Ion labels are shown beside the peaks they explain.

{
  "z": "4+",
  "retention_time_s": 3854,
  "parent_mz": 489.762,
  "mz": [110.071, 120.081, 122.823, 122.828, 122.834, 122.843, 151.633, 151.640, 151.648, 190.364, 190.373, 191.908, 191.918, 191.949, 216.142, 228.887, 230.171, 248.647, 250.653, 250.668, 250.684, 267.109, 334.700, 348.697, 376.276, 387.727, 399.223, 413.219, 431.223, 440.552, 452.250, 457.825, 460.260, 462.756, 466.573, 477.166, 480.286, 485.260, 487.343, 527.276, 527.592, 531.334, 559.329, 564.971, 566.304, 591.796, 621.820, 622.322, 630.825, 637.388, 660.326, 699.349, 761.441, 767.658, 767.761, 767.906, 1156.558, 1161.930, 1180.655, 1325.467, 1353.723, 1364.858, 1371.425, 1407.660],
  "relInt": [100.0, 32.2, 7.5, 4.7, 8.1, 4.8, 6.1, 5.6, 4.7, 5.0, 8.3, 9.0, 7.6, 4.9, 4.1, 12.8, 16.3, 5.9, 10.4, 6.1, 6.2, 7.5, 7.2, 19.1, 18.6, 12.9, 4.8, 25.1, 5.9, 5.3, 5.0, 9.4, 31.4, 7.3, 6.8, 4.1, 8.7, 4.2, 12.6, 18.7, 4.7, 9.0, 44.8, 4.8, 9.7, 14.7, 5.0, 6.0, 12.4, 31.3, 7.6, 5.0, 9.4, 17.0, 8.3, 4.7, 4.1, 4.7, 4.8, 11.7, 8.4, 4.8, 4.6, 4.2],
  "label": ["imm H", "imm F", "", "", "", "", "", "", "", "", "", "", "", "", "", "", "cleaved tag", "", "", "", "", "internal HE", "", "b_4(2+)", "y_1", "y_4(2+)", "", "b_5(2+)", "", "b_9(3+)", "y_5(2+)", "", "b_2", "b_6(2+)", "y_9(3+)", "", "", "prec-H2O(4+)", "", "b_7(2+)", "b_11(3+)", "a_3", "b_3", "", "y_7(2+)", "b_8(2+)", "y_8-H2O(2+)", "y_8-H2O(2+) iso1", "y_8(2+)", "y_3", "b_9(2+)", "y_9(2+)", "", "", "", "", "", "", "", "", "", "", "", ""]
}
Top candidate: (tmt)-TEVHEVEEHFNK(tmt) (confidence 99%)
Elemental formula: C81[13C]8H136N20[15N]2O27
Share of listed intensity explained: 63%
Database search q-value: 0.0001
Residues the ladder does not order: T1-E2, F10-N11

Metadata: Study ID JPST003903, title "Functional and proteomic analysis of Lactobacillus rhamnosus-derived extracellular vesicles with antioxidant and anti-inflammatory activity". Species: Lacticaseibacillus rhamnosus. Protease for the digest: trypsin. Fragmentation was done with HCD.